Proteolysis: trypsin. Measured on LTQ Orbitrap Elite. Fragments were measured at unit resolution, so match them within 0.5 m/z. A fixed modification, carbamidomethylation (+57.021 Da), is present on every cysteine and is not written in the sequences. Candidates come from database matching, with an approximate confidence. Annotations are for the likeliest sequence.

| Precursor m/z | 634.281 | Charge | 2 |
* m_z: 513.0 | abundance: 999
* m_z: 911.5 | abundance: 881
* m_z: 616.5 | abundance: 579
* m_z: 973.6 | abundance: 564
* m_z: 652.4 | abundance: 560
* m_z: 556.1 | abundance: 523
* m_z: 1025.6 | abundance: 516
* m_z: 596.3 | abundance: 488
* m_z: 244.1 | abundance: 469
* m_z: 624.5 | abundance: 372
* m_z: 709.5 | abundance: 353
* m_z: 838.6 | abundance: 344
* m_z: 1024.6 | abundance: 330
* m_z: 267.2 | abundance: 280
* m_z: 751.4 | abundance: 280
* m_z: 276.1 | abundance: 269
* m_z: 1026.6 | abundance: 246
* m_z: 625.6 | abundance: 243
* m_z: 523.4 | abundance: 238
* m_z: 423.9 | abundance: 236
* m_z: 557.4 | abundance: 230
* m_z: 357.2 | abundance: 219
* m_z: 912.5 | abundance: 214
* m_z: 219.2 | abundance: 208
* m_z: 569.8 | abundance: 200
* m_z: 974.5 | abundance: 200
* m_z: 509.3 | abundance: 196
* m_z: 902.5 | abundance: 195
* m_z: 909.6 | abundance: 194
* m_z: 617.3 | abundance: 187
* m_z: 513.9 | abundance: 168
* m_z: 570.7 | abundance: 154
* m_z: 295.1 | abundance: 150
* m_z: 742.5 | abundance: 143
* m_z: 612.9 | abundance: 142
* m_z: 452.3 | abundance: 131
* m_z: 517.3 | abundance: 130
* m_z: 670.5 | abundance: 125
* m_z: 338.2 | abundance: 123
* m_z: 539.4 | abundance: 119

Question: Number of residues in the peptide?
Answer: 10 residues long.

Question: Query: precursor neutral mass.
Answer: Evaluating 2 × (m/z − 1.00728) gives 1266.547 Da.

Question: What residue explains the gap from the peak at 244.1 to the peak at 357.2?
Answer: Gap of 113.1 observed, consistent with residue mass 113.1 for leucine or isoleucine (L/I).

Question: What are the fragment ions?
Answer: 276.1 -> y2; 523.4 -> y4; 652.4 -> y5; 751.4 -> y6; 911.5 -> y7; 1024.6 -> y8; 513.0 -> y8²⁺; 244.1 -> b2; 357.2 -> b3; 517.3 -> b4; 616.5 -> b5; 617.3 -> b5+i; 912.5 -> y7+i

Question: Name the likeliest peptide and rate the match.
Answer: GWLCVECSTR [near certain, 99%]

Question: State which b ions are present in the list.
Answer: b2, b3, b4 and b5.